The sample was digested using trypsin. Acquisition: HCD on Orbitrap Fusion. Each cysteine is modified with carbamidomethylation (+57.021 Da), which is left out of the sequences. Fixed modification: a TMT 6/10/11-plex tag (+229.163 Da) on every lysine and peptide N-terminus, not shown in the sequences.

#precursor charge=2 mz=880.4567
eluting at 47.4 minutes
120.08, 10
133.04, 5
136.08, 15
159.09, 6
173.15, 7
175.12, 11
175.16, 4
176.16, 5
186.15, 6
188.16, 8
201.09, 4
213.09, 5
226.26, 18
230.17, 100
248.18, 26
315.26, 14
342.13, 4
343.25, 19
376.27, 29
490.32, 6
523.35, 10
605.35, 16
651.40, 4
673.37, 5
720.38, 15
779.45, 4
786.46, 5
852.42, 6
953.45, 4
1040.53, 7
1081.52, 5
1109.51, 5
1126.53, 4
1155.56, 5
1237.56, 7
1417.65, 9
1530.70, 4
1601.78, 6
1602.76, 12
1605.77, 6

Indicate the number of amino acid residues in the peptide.
The peptide has 10 residues.

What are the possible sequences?
* LFDDCTQQFK, probability 99%

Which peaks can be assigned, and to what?
120.08 imm(F), 133.04 imm(C(cam)), 230.17 whole tag, 315.26 a1, 343.25 b1, 376.27 y1, 490.32 b2, 523.35 y2, 605.35 b3, 651.40 y3, 720.38 b4, 779.45 y4, 1040.53 y6, 1081.52 a7, 1109.51 b7, 1155.56 y7, 1237.56 b8, 1417.65 y9

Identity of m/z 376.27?
m/z 376.27: y1, the last residue (K), charge 1+.

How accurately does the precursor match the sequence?
m/z calculated: 880.4581. Resulting error: -1.6 ppm.

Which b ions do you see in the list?
b1, b2, b3, b4, b7 and b8.